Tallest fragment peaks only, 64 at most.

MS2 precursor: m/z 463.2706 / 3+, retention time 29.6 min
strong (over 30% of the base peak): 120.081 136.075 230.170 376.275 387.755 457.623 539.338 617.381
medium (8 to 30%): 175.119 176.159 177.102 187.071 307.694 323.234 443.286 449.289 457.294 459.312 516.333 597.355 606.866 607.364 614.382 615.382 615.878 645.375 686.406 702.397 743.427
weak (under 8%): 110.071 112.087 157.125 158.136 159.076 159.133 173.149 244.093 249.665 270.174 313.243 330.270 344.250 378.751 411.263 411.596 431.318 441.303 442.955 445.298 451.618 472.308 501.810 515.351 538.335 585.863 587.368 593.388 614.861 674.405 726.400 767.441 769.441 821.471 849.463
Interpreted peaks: 376.28: y1 +K[TMT6plex] | 539.34: y2 +Y | 270.17: y2++ | 686.41: y3 +F | 743.43: y4 +G | 459.31: b2 +K[TMT6plex]T | 516.33: b3 +G | 645.38: b4 +E | 702.40: b5 +G | 849.46: b6 +F | 726.40: y4-NH3 | 441.30: b2-H2O | 249.67: b3-H2O++ | 330.27: a1 | 431.32: a2 | 617.38: a4 | 674.41: a5 | 821.47: a6 | 244.09: internal GEG | 120.08: imm(F) | 136.08: imm(Y) | 230.17: intact tag
Possible identities:
* K[TMT6plex]TGEGFYK[TMT6plex] [likely]
* [TMT6plex]-KTGEGFYK[TMT6plex] [unlikely]
Taxon: Mus musculus

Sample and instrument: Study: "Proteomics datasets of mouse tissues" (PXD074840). The sample material stems from Mus musculus. Sample conditions: strain: C57BL/6N; sex: male and female mixed in TMT set. The protease used was trypsin. MS instrument: Orbitrap Exploris 240 | fragmentation: HCD.